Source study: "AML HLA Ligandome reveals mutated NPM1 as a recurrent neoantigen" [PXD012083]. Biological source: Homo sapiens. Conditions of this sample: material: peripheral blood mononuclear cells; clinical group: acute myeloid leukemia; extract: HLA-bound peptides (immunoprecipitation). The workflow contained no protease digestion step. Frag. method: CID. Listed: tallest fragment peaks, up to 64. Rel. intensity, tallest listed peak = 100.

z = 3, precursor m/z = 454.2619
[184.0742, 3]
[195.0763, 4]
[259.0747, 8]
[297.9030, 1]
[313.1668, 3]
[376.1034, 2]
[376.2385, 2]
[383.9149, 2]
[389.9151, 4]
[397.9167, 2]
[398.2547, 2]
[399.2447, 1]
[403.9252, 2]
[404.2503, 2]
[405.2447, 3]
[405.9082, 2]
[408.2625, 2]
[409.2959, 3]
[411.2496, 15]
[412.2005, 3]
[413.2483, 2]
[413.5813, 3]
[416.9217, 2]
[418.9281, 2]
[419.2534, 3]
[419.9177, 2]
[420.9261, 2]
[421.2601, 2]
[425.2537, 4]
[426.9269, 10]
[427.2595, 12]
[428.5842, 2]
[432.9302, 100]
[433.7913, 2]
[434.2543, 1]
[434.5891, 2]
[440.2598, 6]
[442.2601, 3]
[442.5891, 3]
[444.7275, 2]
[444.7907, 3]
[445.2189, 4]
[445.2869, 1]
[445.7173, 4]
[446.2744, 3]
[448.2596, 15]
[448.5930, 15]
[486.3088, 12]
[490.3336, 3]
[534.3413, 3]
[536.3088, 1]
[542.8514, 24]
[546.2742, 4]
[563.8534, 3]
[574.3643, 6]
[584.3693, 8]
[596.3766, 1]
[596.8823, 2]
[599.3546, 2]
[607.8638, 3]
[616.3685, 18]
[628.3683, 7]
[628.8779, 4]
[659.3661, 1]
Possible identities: {"(+42.01)-SM(+15.99)LRLQKRLAS": "99%"}
PTMs: acetylation on the N-terminus and oxidation on M2
Share of listed intensity explained: 66%
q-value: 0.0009
Taxon: Homo sapiens
Residues whose order the peaks leave open: L9-A10
Fragment annotation:
446.27	y4
574.36	y5
408.26	y7²⁺
486.31	y8²⁺
542.85	y9²⁺
616.37	y10²⁺
411.25	y10³⁺
546.27	b4
659.37	b5
536.31	b8²⁺
628.37	b10²⁺
534.34	y9-NH3²⁺
584.37	y10-CH4SO²⁺
607.86	y10-NH3²⁺
259.07	b2-H2O
432.93	precursor-CH4SO³⁺
448.26	precursor-H2O³⁺
448.59	precursor-NH3³⁺
398.25	int RLQ